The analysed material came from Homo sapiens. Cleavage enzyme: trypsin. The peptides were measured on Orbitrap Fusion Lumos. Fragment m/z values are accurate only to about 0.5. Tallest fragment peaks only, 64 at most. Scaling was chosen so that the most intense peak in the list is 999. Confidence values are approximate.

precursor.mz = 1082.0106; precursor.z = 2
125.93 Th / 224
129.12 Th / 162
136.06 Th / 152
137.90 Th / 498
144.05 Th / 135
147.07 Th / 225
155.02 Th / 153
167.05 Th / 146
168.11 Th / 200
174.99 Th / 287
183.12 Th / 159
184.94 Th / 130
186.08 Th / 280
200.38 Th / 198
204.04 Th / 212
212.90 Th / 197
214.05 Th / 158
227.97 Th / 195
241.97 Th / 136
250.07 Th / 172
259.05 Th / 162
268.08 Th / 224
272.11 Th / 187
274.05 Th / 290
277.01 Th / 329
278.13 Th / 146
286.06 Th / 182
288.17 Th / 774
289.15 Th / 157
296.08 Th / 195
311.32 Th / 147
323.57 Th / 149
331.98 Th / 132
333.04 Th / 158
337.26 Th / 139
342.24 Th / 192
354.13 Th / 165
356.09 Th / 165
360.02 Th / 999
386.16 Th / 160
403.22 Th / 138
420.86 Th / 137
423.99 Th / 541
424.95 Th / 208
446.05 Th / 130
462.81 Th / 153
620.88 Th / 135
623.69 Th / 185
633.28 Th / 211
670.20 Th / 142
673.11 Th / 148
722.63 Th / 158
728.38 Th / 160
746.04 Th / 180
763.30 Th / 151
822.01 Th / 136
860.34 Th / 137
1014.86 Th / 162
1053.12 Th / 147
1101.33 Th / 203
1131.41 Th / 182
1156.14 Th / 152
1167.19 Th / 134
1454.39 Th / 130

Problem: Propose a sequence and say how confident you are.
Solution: M[Oxidation]EM[Oxidation]PSTPQQLQNLTEDIR
Estimated confidence: very high
Not ruled out: none

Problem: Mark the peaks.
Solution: 174.99 is y1 +R, 288.17 is y2 +I, 403.22 is y3 +D, 633.28 is y5 +TE, 860.34 is y7 +NL, 822.01 is y14++, 277.01 is b2 +M[Oxidation]E, 423.99 is b3 +M[Oxidation], 386.16 is y3-NH3, 259.05 is b2-H2O, 728.38 is y6-H2O or y12++, 424.95 is b3 13C

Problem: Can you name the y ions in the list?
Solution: y1, y2, y3, y5, y7 and y14.

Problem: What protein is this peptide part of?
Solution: Laminin subunit beta-1 (LAMB1, P07942), residues 1531 to 1548.

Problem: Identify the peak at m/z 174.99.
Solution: The ion y1 gives the peak at m/z 174.99; it corresponds to the last residue (R), charge 1+.